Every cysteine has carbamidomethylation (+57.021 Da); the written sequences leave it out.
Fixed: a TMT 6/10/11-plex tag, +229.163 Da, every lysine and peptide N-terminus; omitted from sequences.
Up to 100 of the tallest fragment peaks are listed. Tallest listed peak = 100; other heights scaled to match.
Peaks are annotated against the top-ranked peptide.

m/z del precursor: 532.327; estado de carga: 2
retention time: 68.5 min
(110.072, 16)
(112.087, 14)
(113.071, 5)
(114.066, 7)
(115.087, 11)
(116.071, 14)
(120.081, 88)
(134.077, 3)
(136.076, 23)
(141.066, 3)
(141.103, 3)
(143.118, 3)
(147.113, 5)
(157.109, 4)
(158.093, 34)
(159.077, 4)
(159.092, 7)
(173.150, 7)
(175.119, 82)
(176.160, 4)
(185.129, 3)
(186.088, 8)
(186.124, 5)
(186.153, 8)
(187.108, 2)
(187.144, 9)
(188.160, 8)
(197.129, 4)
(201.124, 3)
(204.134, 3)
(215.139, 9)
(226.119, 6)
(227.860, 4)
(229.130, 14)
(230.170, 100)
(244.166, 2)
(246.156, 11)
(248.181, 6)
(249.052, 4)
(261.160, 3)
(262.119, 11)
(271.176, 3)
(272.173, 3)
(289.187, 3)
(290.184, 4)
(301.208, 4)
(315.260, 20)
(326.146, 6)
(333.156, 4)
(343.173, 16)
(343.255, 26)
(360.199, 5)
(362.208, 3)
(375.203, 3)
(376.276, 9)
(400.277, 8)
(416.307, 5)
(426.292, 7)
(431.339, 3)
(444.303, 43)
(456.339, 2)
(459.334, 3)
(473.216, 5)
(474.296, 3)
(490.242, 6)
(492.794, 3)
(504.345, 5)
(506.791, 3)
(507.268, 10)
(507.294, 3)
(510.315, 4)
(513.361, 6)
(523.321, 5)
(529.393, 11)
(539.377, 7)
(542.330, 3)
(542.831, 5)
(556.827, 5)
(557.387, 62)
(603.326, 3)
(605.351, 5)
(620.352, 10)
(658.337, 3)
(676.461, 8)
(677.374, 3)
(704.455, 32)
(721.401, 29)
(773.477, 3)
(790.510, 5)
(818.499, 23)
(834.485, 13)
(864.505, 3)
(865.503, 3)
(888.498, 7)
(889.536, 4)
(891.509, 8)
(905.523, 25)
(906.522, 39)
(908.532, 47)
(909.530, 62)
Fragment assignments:
175.119: y(1)
246.156: y(2)
360.199: y(3)
507.268: y(4)
620.352: y(5)
721.401: y(6)
343.255: b(1)
444.303: b(2)
557.387: b(3)
704.455: b(4)
818.499: b(5)
889.536: b(6)
157.109: y(1)-H2O
158.093: y(1)-NH3
229.130: y(2)-NH3
343.173: y(3)-NH3
490.242: y(4)-NH3
603.326: y(5)-NH3
426.292: b(2)-H2O
539.377: b(3)-H2O
315.260: a(1)
416.307: a(2)
529.393: a(3)
676.461: a(4)
523.321: precursor-H2O 2+
186.088: internal-NA
187.144: internal-TL-CO
197.129: internal-TL-H2O
215.139: internal-TL
261.160: internal-LF
262.119: internal-FN
333.156: internal-FNA
362.208: internal-TLF
375.203: internal-LFN
112.087: imm R-NH3
120.081: imm F
230.170: tag ion
First choice: LTLFNAR
ID confidence: confident
Not ruled out: none found
PTMs: only the fixed ones
Chemical formula: C46[13C]4H83N12[15N]O12
Calculated monoisotopic mass: 1062.6389 Da
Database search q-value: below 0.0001
From protein: LD43047p (Dmel\CG14712, Q9VGL0)
Neutral mass: 1062.639 Da
Residues whose order the peaks leave open: none

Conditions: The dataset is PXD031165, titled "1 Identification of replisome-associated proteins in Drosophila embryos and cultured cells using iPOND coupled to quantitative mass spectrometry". The material is from Drosophila melanogaster. Sample details: extract: iPOND streptavidin pull-down of EdU-labelled nascent chromatin; multiplexed conditions: EdU pulse and thymidine chase replicates. Digestion protease: trypsin. Method used for fragmentation: HCD.